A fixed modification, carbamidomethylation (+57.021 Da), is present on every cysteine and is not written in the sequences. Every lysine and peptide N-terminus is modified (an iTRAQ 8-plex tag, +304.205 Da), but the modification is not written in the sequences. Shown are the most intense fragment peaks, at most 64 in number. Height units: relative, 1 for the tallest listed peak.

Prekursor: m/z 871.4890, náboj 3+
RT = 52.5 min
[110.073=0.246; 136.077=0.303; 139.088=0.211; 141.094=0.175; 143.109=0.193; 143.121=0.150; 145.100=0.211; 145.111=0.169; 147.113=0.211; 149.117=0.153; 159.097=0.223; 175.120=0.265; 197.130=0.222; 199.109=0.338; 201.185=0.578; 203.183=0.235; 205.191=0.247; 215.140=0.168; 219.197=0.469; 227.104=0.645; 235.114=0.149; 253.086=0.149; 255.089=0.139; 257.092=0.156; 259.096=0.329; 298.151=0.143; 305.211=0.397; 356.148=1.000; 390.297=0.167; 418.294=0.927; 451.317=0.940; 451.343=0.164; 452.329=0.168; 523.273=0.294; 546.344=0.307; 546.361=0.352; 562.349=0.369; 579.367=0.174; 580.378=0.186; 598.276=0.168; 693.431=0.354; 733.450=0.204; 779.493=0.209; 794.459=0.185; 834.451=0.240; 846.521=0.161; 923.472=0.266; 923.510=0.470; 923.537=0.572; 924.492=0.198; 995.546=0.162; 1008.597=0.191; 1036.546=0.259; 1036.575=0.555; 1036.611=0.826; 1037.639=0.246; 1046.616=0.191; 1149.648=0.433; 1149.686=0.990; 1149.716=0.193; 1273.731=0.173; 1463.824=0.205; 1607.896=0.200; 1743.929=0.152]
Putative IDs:
1) LQFTELLPEEIESSLQK, probability 0.99
Modified residues: only the fixed ones
Molecular formula: C104[13C]14H194N26[15N]2O37
Mass error: -4.5 ppm
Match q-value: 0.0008
Measured neutral mass: 2611.445 Da
Stretches of unproven order: P8-S13, S14-L15
Marked peaks:
intact tag 305.211
internal PEE 356.148
a1 390.297
b1 418.294
y1 451.317
b2 546.361
y2-NH3 562.349
y2 579.367
b3 693.431
y4 779.493
b4 794.459
b5 923.510
a6 1008.597
b6 1036.611
b7 1149.686

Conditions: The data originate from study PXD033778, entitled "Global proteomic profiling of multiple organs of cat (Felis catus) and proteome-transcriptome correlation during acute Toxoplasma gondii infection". The sample is from Felis catus. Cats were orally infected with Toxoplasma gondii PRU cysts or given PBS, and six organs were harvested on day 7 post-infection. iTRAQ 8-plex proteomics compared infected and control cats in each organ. The sample: time: 7 days post-infection. Enzyme used for proteolysis: trypsin. The experiment used TripleTOF 5600 as its mass spectrometer.